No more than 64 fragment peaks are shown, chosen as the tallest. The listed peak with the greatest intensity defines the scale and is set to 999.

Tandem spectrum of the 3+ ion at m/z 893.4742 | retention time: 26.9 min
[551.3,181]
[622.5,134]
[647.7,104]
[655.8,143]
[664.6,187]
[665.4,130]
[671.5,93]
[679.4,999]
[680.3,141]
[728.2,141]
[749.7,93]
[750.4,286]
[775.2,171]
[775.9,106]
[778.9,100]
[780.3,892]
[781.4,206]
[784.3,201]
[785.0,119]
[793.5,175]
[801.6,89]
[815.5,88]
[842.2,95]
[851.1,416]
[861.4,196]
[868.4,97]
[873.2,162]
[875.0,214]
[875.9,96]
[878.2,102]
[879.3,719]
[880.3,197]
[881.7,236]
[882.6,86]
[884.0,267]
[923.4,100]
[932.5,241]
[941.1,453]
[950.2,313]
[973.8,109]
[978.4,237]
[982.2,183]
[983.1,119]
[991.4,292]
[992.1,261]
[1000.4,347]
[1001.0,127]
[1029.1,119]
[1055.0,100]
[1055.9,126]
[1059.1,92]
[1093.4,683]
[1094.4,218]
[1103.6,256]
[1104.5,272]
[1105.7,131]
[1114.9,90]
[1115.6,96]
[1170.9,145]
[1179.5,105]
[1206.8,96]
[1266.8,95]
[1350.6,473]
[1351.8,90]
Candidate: LNKTLTGSAATGNVGSIDVVTGATESSK (0.99)
Elemental formula: C111H192N32O44; Calculated monoisotopic mass: 2677.3770 Da; Mass error: +8.9 ppm; Protein: Lipoprotein, FMN-binding protein (lp_1070, F9UMN8); Protein positions: 129-156; Observed mass: 2677.401 Da; Order not fixed by the main ion series: L1-L5, T6-S8, A9-V14, G15-I17, T24-E25
Peaks accounted for: 551.3 is y5 | 679.4 is y7 | 780.3 is y8 | 879.3 is y9 | 978.4 is y10 | 1093.4 is y11 | 1350.6 is y14 | 932.5 is y20^2 | 1055.0 is y23^2 | 815.5 is b8 | 793.5 is b17^2 | 851.1 is b18^2 | 950.2 is b20^2 | 1000.4 is b21^2 | 1029.1 is b22^2 | 1179.5 is b25^2 | 1266.8 is b27^2 | 868.4 is b9-H2O | 941.1 is b20-H2O^2 | 861.4 is y18^2 or y9-H2O | 680.3 is y7 13C | 781.4 is y8 13C | 880.3 is y9 13C | 1094.4 is y11 13C | 1351.8 is y14 13C

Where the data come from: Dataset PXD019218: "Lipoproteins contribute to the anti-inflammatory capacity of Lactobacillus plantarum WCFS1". The sample is from Lactiplantibacillus plantarum WCFS1. The digestion used trypsin. Acquired on LTQ Orbitrap with CID. Expect fragment mass errors of up to 0.5 m/z.